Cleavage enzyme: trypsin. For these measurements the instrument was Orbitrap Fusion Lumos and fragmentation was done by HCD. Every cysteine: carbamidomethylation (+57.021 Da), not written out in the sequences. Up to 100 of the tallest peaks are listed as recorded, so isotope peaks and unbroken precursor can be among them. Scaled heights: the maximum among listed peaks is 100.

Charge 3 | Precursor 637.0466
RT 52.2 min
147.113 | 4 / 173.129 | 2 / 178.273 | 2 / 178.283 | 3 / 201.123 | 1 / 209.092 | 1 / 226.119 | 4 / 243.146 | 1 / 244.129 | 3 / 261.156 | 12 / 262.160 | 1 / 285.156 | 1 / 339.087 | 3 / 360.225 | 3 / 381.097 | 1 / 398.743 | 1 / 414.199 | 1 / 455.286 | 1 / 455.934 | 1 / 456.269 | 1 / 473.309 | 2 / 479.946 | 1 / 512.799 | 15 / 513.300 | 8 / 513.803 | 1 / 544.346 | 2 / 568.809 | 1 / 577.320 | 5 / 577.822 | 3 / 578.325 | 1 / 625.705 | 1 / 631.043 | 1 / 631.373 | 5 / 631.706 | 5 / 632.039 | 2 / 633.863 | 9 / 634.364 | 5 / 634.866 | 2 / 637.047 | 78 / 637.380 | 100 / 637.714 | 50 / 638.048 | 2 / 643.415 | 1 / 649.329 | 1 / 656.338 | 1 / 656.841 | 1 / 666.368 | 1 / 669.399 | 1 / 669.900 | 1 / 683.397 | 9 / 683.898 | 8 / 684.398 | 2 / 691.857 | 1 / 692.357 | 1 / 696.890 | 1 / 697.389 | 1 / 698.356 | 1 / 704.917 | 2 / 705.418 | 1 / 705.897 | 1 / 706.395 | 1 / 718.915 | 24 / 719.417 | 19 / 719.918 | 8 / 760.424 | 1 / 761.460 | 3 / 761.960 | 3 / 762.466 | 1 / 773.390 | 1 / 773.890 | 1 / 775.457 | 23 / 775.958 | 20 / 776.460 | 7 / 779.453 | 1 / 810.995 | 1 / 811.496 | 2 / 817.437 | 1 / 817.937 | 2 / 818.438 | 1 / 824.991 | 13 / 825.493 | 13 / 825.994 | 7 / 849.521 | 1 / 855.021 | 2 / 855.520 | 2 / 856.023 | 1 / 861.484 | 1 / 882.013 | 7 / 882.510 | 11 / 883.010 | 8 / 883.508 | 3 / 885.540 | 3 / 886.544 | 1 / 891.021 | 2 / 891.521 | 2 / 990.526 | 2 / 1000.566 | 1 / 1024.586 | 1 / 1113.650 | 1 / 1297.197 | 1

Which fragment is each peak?
147.113 -> y1+, 261.156 -> y2+, 360.225 -> y3+, 473.309 -> y4+, 544.346 -> y5+, 643.415 -> y6+, 885.540 -> y8+, 1000.566 -> y9+, 1113.650 -> y10+, 683.397 -> b5+, 398.743 -> b6++, 455.286 -> b7++, 1024.586 -> b8+, 512.799 -> b8++, 577.320 -> b9++, 633.863 -> b10++, 718.915 -> b12++, 775.457 -> b13++, 824.991 -> b14++, 882.013 -> b15++, 243.146 -> y2-H2O+, 244.129 -> y2-NH3+, 666.368 -> b5-NH3+, 779.453 -> b6-NH3+, 568.809 -> b9-NH3++, 631.043 -> precursor-H2O+++, 631.373 -> precursor-NH3+++, 637.047 -> precursor+++, 262.160 -> y2+ 13C, 513.300 -> b8++ 13C, 513.803 -> b8++ 13C2, 577.822 -> b9++ 13C, 578.325 -> b9++ 13C2, 631.706 -> precursor-NH3+++ 13C, 632.039 -> precursor-NH3+++ 13C2, 634.364 -> b10++ 13C, 634.866 -> b10++ 13C2, 637.380 -> precursor+++ 13C, 637.714 -> precursor+++ 13C2, 638.048 -> precursor+++ 13C3, 684.398 -> b5+ 13C, 719.417 -> b12++ 13C, 719.918 -> b12++ 13C2, 775.958 -> b13++ 13C, 776.460 -> b13++ 13C2, 825.493 -> b14++ 13C, 825.994 -> b14++ 13C2, 882.510 -> b15++ 13C, 883.010 -> b15++ 13C2, 883.508 -> b15++ 13C3, 886.544 -> y8+ 13C

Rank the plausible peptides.
RREQLLLDELVALVNK
Confidence in the match: confident, 99%
Next best: none close

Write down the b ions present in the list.
b5, b6, b7, b8, b9, b10, b12, b13, b14 and b15.